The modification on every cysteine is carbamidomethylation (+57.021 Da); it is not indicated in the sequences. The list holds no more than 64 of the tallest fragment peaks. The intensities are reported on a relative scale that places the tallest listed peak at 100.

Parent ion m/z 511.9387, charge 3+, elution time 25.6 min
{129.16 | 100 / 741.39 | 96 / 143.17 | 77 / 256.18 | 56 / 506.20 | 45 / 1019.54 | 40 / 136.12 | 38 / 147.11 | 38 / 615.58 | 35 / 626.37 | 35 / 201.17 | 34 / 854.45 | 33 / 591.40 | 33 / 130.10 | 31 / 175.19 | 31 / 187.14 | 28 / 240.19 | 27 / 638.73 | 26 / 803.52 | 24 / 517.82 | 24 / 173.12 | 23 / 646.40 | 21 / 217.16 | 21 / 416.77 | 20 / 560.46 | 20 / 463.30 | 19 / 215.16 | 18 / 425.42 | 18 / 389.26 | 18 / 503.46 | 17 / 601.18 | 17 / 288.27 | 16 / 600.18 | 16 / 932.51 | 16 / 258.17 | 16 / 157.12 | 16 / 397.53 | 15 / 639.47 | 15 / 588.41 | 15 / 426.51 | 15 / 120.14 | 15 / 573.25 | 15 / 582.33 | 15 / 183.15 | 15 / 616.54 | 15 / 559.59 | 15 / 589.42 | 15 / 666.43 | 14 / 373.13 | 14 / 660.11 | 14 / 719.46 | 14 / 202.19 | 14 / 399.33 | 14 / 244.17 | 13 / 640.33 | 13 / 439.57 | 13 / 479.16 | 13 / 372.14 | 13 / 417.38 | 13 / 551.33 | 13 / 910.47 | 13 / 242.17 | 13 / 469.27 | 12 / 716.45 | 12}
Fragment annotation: 129.16 y1-H2O, 147.11 y1, 240.19 b2-H2O, 258.17 b2, 389.26 y3, 399.33 b7-H2O++, 416.77 y7++, 469.27 y12+++, 506.20 p-H2O+++, 517.82 y9++, 582.33 y10++, 591.40 y5, 638.73 y11++, 719.46 y6
Candidate: EKIESDLKSDLEK, 0.95
PTMs: none
Precursor error: +0.6 ppm
Explained intensity: 26%
Cleavages seen: 9 of 12
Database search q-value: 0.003
Taxon: Exaiptasia diaphana

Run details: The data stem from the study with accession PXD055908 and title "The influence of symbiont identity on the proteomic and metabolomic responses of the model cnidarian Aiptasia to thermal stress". Sample organism: Exaiptasia diaphana. The sample: material: host tissue fraction (symbionts removed). Protease for the digest: trypsin. Peptides were fragmented with HCD and the spectra were recorded on Orbitrap Fusion Lumos. Fragment m/z values are accurate only to about 0.5.